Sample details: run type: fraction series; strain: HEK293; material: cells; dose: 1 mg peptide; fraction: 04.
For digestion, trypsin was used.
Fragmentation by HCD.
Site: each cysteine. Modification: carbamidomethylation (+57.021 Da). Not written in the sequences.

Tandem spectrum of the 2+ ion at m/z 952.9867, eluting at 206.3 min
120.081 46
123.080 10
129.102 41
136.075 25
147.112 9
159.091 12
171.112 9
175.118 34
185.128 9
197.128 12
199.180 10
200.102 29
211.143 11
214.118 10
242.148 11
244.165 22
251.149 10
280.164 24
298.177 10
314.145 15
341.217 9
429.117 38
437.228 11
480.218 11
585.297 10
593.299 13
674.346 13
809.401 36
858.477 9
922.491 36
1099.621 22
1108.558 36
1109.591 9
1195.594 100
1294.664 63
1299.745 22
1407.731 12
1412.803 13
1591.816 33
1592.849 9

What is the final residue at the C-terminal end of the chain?
The residue is arginine (R).

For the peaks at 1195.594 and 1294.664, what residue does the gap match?
Gap: 99.070 | Match: valine (V) | Residue mass: 99.068

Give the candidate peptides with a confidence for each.
1. [+43.0058]-GVNPSLVSWLTTMMGLR (almost certain, 99%)

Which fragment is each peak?
- imm. W, 159.09
- int. GL, 171.11
- y1, 175.12
- b2, 200.10
- int. VN, 214.12
- int. PSL-H2O, 280.16
- int. PSL, 298.18
- b3, 314.15
- b5-H2O, 480.22
- b6-H2O, 593.30
- y7, 809.40
- y8, 922.49
- y9, 1108.56
- y10, 1195.59
- y11, 1294.66
- y12, 1407.73
- y14, 1591.82

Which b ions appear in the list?
b2 and b3.

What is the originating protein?
Large proline-rich protein BAG6 (BAG6, P46379), residues 905 to 921.